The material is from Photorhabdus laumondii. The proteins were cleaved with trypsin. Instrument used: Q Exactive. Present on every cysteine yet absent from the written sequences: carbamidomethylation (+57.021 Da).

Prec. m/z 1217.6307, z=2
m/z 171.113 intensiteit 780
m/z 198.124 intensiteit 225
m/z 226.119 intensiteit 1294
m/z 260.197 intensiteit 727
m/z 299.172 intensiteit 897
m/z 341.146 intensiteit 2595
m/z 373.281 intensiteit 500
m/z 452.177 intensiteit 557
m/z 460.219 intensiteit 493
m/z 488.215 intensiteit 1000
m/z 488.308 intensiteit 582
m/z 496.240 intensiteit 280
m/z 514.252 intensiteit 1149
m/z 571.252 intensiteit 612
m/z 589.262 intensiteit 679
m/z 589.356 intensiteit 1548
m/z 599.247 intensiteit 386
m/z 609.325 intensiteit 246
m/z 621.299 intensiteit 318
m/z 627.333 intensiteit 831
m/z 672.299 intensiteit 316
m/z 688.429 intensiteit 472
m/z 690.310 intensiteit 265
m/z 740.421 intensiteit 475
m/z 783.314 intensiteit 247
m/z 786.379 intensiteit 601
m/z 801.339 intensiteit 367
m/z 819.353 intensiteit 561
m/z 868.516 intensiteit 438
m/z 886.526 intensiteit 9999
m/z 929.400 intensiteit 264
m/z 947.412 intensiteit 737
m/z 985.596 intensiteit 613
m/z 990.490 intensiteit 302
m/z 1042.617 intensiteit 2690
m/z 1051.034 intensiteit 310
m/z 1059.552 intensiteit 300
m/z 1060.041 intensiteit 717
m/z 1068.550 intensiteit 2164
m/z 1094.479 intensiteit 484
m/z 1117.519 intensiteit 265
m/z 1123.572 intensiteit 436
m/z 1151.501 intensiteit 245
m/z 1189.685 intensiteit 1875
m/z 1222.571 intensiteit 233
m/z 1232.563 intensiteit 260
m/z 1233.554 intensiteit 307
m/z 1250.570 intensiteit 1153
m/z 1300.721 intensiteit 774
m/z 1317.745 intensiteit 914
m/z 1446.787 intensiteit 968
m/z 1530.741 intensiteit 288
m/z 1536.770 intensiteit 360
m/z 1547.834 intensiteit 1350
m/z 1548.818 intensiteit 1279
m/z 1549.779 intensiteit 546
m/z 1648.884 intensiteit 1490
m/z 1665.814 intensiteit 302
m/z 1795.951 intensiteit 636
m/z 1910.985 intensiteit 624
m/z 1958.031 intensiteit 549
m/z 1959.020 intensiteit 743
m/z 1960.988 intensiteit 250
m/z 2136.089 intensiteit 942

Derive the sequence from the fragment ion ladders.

Given a precursor m/z of 1217.6307 and a charge of 2+, the neutral mass equals 2433.247 Da.

Beginning at water plus a proton (19.018), read the y ions from the C-terminus:
y2 260.197: +241.179 = a gap, perhaps K + L/I
y3 373.281: +113.084 = L/I
y4 488.308: +115.027 = D
y5 589.356: +101.048 = T
y6 688.429: +99.073 = V
y8 886.526: +198.097 = a gap, perhaps P + T
y9 985.596: +99.070 = V
y10 1042.617: +57.021 = G
y11 1189.685: +147.068 = F
y12 1317.745: +128.060 = Q
y13 1446.787: +129.042 = E
y14 1547.834: +101.047 = T
y15 1648.884: +101.050 = T
y16 1795.951: +147.067 = F
y17 1910.985: +115.034 = D
y19 2136.089: +225.104 = a gap, perhaps P + Q
Final y -> MH+: 298.17 = a gap, not read here

Here is the b series, read from the N-terminus and starting from a proton (1.007):
b2 171.113: +170.106 = a gap, perhaps A + V, or G + L/I
b3 299.172: +128.059 = Q
b ion 786.379: +487.207 = a gap, not read here
b ion 1117.519: +331.140 = a gap, not read here

Partial sequence: [gap 170.106]Q[gap 225.104]DFTTEQFGV[gap 198.097]VTDL[gap 241.179]. I and L are not distinguished.

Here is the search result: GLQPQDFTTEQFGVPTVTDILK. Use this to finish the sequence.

170.106 Da is GL, whose residues add up to 170.106.
225.104 Da is PQ, whose residues add up to 225.111.
198.097 Da is PT, whose residues add up to 198.100.
241.179 Da is LK, whose residues add up to 241.179.
Total: 2433.243 Da calculated, 2433.247 Da from the precursor.

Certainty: secure, 99%
Assigned peaks: 171.113 is b2; 198.124 is internal-QP-CO; 226.119 is internal-QP; 260.197 is y2; 299.172 is b3; 341.146 is internal-PQD; 373.281 is y3; 488.215 is internal-PQDF; 488.308 is y4; 514.252 is internal-PTVTD; 589.262 is internal-PQDFT; 589.356 is y5; 621.299 is b6-H2O; 627.333 is internal-PTVTDI; 688.429 is y6; 690.310 is internal-PQDFTT; 786.379 is b7; 868.516 is y8-H2O; 886.526 is y8; 985.596 is y9; 1042.617 is y10; 1059.552 is y19-H2O++; 1060.041 is y19-NH3++; 1068.550 is y19++; 1117.519 is b10; 1123.572 is y20-H2O++; 1189.685 is y11; 1300.721 is y12-NH3; 1317.745 is y12; 1446.787 is y13; 1547.834 is y14; 1548.818 is y14 iso1; 1648.884 is y15; 1795.951 is y16; 1910.985 is y17; 2136.089 is y19